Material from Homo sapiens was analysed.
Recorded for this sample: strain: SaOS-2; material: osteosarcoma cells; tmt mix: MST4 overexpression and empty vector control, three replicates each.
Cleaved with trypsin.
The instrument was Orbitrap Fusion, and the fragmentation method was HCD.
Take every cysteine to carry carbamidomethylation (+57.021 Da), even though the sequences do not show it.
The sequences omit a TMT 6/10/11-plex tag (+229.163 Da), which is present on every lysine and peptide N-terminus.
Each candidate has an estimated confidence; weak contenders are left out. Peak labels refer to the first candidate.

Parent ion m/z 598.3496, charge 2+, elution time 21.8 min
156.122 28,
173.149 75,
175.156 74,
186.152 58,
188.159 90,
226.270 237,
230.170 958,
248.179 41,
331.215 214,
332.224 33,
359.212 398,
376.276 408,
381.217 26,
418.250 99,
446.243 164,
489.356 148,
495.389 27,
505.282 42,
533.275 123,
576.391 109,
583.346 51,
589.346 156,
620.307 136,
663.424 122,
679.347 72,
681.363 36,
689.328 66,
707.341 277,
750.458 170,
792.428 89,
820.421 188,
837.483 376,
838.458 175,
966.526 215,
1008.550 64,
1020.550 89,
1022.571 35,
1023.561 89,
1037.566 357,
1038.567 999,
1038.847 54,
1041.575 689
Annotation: 230.170 -> intact tag; 331.215 -> a1+; 359.212 -> b1+; 376.276 -> y1+; 418.250 -> a2+; 446.243 -> b2+; 489.356 -> y2+; 505.282 -> a3+; 533.275 -> b3+; 576.391 -> y3+; 589.346 -> parent-H2O++; 620.307 -> b4+; 663.424 -> y4+; 679.347 -> a5+; 689.328 -> b5-H2O+; 707.341 -> b5+; 750.458 -> y5+; 792.428 -> a6+; 820.421 -> b6+; 837.483 -> y6+
Ranked matches:
  ESSSSLK: 99%
Modified residues: only the fixed ones
Molecular formula: C45[13C]8H92N10[15N]2O18
Theoretical neutral mass: 1194.6862 Da
Precursor mass error: -1.3 ppm
Bonds covered: 6 of 6
Measured neutral mass: 1194.685 Da
Stretches of unproven order: none